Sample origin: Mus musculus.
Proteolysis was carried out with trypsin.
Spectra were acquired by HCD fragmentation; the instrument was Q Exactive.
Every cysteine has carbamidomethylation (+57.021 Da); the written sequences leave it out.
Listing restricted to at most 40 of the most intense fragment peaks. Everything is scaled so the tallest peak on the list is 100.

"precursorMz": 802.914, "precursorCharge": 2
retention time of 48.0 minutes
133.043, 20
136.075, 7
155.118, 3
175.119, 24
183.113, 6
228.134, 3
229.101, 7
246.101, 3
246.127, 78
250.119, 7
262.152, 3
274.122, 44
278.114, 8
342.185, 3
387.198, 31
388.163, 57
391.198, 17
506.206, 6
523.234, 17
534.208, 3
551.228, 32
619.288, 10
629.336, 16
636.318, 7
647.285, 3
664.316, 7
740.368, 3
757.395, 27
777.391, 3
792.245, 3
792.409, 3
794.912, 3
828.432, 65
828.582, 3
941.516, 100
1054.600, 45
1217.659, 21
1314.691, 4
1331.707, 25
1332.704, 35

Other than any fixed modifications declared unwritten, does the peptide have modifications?
Yes, it is modified: a diglycine remnant of ubiquitin on K9.

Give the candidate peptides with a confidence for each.
CLNYILAQK[+114.0429]PDR - 99%

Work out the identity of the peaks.
133.04 [a1+], 136.08 [imm Y], 175.12 [y1+], 228.13 [internal LN], 246.13 [a2+], 250.12 [internal NY-CO], 274.12 [b2+], 278.11 [internal NY], 387.20 [y3+], 388.16 [b3+], 391.20 [internal LNY], 523.23 [a4+], 551.23 [b4+], 629.34 [y4+], 636.32 [a5+], 647.29 [b5-NH3+], 664.32 [b5+], 740.37 [y5-NH3+], 757.40 [y5+], 777.39 [b6+], 828.43 [y6+], 941.52 [y7+], 1054.60 [y8+], 1217.66 [y9+], 1314.69 [y10-NH3+], 1331.71 [y10+], 1332.70 [y10+ M+1]

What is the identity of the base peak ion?
Assignment for m/z 941.516: y7+, i.e. the last 7 residues (LAQKPDR), charge 1+.

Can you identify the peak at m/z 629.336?
The signal at m/z 629.336 is annotated y4+: the last 4 residues (KPDR), charge 1+.